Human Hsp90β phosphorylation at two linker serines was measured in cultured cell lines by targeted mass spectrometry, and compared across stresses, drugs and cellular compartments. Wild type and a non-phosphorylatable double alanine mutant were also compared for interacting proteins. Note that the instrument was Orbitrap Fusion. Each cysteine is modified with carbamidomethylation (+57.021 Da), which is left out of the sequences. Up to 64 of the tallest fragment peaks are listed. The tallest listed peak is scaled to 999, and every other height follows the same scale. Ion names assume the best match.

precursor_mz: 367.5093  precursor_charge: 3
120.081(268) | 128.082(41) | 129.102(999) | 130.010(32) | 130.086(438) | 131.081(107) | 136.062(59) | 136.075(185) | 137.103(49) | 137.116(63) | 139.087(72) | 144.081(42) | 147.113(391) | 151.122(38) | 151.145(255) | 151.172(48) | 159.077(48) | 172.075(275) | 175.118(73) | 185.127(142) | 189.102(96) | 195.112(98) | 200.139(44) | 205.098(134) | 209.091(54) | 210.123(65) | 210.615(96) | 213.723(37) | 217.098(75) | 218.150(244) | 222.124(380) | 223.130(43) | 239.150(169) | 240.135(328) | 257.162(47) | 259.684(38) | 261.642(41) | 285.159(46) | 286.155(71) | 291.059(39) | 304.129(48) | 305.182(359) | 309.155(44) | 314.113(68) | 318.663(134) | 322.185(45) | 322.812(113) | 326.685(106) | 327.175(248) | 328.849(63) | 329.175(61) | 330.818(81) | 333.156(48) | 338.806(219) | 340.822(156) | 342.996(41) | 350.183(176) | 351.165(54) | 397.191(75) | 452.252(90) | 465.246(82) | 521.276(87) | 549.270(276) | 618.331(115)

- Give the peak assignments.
  147.113: y1
218.150: y2
305.182: y3
452.252: y4
257.162: b2
129.102: y1-18
130.086: y1-17
200.139: y2-18
521.276: y5-98
618.331: y6-98
239.150: b2-18
240.135: b2-17
120.081: b2-18^2
465.246: b4-17

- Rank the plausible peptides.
  QKQPS[Phospho]FSAK (confident)

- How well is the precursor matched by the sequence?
  Referenced to the computed m/z of 367.5094, the error is -0.2 ppm.

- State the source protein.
  Securin (PTTG1, O95997), residues 83 to 91 (other genes whose proteins hold it: 2).